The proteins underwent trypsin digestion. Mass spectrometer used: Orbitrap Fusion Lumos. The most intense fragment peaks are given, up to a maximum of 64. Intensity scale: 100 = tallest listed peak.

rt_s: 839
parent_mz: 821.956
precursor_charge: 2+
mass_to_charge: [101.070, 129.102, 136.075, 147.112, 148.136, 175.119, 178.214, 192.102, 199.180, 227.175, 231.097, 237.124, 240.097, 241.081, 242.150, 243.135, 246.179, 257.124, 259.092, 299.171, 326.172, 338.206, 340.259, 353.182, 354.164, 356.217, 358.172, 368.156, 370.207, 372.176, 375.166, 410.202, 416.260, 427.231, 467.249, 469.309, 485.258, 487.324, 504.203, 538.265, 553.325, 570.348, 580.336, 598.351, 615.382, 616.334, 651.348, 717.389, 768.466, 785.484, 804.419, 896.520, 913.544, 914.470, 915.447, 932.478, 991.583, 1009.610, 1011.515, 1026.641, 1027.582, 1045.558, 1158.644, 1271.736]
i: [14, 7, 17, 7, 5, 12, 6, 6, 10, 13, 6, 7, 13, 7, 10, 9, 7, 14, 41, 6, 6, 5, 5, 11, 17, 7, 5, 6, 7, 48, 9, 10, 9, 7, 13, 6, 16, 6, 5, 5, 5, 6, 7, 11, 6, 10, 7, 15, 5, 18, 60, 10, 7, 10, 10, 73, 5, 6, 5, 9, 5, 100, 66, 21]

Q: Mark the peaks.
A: [(101.070, "imm Q"), (175.119, "y1"), (199.180, "internal LL-CO"), (227.175, "internal LL"), (231.097, "a2"), (241.081, "b2-H2O"), (242.150, "internal LQ"), (243.135, "internal EL"), (259.092, "b2"), (338.206, "internal ELL-H2O"), (340.259, "internal LLL"), (354.164, "b3-H2O"), (356.217, "internal ELL"), (372.176, "b3"), (416.260, "y3"), (467.249, "b4-H2O"), (485.258, "b4"), (570.348, "a5"), (580.336, "b5-H2O"), (598.351, "b5"), (616.334, "y5"), (717.389, "y6"), (804.419, "y7"), (914.470, "y8-H2O"), (915.447, "y8-NH3"), (932.478, "y8"), (1045.558, "y9"), (1158.644, "y10"), (1271.736, "y11")]

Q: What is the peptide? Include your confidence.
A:
1. EELLLLQSTAEQLR - 99%

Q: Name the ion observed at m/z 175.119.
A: The peak at m/z 175.119 is assigned to y1, which represents the last residue (R), charge 1+.

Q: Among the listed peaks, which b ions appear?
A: b2, b3, b4 and b5.

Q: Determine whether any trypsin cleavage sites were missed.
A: No, none.